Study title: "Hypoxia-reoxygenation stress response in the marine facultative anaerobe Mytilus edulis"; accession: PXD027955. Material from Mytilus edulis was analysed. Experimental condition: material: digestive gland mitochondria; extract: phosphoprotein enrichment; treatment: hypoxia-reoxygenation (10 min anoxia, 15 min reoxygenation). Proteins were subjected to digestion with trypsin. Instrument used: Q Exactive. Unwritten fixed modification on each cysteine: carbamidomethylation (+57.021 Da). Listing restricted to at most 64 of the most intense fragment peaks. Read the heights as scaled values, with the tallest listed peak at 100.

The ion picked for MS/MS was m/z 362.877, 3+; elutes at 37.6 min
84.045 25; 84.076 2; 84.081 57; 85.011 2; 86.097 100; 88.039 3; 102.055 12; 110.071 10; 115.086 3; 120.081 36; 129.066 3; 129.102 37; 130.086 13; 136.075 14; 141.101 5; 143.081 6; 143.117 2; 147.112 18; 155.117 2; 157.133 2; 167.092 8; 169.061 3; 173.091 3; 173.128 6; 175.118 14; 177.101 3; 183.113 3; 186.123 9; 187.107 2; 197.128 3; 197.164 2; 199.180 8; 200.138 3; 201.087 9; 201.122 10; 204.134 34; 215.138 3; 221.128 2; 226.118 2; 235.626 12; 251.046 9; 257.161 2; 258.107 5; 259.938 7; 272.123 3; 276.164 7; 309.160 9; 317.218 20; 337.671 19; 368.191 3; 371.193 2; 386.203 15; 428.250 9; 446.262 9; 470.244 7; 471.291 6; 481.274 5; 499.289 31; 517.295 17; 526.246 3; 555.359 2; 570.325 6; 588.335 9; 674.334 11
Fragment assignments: y1 at 147.112, y2 at 204.134, y3 at 317.218, y4 at 446.262, y5 at 517.295, y6 at 588.335, b2 at 200.138, b3 at 257.161, b4 at 386.203, b5 at 499.289, b6 at 570.325, y1-H2O at 129.102, y1-NH3 at 130.086, y2-H2O at 186.123, y2-NH3 at 187.107, y4-H2O at 428.250, b2-NH3 at 183.113, b3-H2O(2+) at 120.081, b4-H2O at 368.191, b5-H2O at 481.274, a5 at 471.291, int. AA-CO at 115.086, int. AG at 129.066, int. AA at 143.081, int. AE-CO at 173.091, int. AE at 201.087, int. AGE at 258.107, int. AAE at 272.123, int. AGEL at 371.193, imm E-H2O at 84.045, imm K-NH3 at 84.081, imm L/I at 86.097, imm E at 102.055
Rank 1: KAGELAAELGK (prob. 99%)
Calculated mass: 1085.6081 Da | Neutral mass: 1085.609 Da | Residues the ladder does not order: K1-A2